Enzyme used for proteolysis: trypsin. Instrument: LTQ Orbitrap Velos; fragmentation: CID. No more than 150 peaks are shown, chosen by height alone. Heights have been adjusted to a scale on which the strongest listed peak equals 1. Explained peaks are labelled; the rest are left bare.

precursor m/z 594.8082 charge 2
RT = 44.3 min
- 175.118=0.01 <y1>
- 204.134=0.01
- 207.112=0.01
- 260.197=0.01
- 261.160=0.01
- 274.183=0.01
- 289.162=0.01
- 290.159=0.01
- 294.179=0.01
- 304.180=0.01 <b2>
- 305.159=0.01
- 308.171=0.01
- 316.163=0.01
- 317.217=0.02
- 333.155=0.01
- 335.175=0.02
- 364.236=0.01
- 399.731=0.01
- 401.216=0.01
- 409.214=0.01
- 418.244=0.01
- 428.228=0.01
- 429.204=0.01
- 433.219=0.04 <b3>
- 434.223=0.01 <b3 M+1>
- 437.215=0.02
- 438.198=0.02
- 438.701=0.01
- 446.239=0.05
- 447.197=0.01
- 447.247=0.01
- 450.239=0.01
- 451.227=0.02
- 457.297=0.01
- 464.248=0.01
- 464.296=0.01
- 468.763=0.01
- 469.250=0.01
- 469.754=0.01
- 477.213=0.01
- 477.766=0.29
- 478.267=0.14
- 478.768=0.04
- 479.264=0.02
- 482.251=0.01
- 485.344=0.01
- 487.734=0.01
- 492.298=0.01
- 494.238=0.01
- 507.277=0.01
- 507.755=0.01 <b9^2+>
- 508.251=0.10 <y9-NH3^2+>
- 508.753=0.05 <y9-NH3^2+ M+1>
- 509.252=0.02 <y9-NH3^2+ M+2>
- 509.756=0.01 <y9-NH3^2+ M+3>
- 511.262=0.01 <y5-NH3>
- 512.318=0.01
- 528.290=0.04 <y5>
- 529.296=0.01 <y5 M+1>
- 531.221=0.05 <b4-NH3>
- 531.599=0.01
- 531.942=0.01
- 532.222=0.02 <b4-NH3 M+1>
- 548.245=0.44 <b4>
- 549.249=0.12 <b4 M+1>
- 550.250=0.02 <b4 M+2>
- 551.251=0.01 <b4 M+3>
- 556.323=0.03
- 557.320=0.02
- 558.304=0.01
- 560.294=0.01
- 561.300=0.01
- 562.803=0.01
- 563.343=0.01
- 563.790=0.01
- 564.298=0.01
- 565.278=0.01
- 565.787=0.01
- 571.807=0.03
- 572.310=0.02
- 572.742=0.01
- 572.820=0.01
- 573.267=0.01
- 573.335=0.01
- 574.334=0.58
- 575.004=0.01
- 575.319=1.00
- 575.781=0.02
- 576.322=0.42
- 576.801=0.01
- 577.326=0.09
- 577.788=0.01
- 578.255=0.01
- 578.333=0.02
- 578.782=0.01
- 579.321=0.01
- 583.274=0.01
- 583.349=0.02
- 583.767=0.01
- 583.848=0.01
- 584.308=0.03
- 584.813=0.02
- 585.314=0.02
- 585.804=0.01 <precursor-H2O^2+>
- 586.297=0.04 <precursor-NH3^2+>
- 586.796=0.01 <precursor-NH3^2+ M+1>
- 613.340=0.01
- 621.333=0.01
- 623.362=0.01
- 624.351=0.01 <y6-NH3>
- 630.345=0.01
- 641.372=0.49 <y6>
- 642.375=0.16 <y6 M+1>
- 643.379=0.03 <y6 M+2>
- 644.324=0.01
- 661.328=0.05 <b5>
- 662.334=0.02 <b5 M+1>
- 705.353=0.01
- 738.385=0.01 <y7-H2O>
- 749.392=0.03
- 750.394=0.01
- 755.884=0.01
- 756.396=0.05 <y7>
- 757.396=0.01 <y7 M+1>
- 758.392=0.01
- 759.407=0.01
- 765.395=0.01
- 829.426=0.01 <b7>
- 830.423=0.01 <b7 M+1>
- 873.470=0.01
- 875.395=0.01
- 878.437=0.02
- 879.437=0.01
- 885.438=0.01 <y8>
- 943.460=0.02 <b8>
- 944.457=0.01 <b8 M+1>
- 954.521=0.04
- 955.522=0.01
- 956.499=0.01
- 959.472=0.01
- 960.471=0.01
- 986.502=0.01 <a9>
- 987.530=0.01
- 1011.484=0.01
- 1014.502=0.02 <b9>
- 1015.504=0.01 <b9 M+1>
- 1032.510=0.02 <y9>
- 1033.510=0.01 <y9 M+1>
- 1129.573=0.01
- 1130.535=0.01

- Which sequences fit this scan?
  RFEDLPANAR, 0.99

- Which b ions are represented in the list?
  b2, b3, b4, b5, b7, b8 and b9.

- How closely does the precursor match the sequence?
  m/z calculated: 594.8096. Resulting error: -2.4 ppm.